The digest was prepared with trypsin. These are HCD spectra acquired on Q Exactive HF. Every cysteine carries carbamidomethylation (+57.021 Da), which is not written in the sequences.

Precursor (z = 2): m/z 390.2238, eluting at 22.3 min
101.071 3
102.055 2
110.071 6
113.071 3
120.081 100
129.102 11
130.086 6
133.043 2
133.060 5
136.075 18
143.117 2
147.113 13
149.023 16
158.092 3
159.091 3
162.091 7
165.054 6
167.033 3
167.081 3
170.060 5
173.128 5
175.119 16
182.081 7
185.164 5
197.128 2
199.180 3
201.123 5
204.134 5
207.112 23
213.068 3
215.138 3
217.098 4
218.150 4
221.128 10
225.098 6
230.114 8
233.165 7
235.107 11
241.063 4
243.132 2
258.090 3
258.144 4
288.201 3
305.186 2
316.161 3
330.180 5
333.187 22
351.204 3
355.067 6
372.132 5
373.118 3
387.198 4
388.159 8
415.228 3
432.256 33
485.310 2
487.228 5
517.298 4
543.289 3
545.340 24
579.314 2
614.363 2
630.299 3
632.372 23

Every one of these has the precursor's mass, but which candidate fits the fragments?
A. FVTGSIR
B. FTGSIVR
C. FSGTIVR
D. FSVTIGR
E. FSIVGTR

Answer: E
In terms of matched b and y ions, the counts are 4 for A, 2 for B, 4 for C, 4 for D and 6 for E.

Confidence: very strong
Peak labels: 120.081 imm(F) | 432.256 y4 | 545.340 y5 | 207.112 a2 | 632.372 y6 | 333.187 y3 | 175.119 y1 | 235.107 b2 | 330.180 b3-H2O | 173.128 int. SI-CO | 201.123 int. SI | 217.098 b2-H2O | 258.144 int. VGT | 316.161 y3-NH3 | 158.092 y1-NH3 | 415.228 y4-NH3 | 614.363 y6-H2O